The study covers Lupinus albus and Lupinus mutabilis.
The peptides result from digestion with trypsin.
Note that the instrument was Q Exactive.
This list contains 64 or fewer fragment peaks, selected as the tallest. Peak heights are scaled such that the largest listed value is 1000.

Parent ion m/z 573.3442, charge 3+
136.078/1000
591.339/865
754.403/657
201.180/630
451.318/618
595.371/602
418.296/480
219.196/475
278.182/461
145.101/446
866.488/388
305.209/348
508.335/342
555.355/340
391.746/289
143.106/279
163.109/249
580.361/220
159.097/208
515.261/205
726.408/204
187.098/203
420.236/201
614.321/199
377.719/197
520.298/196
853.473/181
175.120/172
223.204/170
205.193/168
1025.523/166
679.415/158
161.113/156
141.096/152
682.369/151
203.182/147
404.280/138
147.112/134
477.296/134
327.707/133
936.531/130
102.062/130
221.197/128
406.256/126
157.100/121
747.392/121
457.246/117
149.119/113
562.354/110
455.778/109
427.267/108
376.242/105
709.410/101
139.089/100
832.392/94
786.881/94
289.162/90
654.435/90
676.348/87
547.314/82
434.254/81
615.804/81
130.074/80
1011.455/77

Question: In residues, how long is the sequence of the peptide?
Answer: Its length is 10 residues.

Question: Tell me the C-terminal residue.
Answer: It is lysine (K).

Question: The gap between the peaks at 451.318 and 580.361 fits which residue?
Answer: Observed 129.043, residue mass 129.043, matched to glutamate (E).

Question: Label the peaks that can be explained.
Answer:
- y1, 451.318
- y2, 580.361
- y6, 936.531
- b1, 418.296
- b2, 555.355
- b2^2+, 278.182
- b3, 654.435
- b4^2+, 391.746
- b5^2+, 427.267
- b6^2+, 455.778
- b7^2+, 520.298
- y2-18, 562.354

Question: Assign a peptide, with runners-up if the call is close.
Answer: [iTRAQ8plex]-LHVQAGEVEK[iTRAQ8plex]
Match probability: 90%
Other candidates: none

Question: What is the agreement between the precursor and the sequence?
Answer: The deviation from the calculated m/z of 573.3401 is +7.2 ppm.